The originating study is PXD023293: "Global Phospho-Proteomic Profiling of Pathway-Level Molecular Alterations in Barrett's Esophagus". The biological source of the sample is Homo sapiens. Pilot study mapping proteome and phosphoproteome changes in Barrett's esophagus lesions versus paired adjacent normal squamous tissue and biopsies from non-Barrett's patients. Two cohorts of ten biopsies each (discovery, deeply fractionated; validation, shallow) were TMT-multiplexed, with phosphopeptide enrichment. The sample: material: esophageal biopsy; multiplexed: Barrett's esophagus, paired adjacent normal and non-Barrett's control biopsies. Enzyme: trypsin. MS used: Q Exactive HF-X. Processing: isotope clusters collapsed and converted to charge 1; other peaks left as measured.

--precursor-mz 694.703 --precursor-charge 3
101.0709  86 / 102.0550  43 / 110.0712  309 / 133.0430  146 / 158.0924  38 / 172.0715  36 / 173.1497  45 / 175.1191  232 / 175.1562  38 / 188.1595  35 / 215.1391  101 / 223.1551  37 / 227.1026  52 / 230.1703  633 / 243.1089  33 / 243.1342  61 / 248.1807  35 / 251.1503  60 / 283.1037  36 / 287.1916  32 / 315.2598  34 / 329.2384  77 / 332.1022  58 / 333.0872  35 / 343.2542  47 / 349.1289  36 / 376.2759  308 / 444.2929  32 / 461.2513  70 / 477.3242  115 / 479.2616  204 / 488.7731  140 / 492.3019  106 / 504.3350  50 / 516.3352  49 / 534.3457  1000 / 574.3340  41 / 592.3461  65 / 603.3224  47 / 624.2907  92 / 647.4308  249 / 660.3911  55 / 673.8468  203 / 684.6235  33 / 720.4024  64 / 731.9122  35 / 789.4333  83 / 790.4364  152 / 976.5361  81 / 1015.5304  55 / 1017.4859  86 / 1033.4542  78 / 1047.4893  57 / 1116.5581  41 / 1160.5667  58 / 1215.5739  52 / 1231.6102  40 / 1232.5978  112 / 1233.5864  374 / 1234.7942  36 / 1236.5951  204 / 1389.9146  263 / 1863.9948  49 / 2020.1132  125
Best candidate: EIVHIQAGQC(+57.02)GNQIGTK(+229.16) 0.99
Molecular formula: C85[13C]4H149N26[15N]O28S; Calculated monoisotopic mass: 2081.0891 Da; Matched intensity: 50%; Source protein: Tubulin beta-6 chain (TUBB6, Q9BUF5); Protein's organism: Homo sapiens; Observed mass: 2081.087 Da; Order not fixed by the main ion series: E1-I2, V3-H4, A7-Q13
Labelled peaks: Q immonium at 101.0709, a1 at 102.0550, H immonium at 110.0712, C(cam) immonium at 133.0430, a2 at 215.1391, tag ion at 230.1703, b2 at 243.1342, int C(+57.02)GN at 332.1022, y1 at 376.2759, b4-H2O at 461.2513, y2 at 477.3242, b4 at 479.2616, y3-H2O at 516.3352, y3 at 534.3457, b5-H2O at 574.3340, b5 at 592.3461, y4 at 647.4308, b6 at 720.4024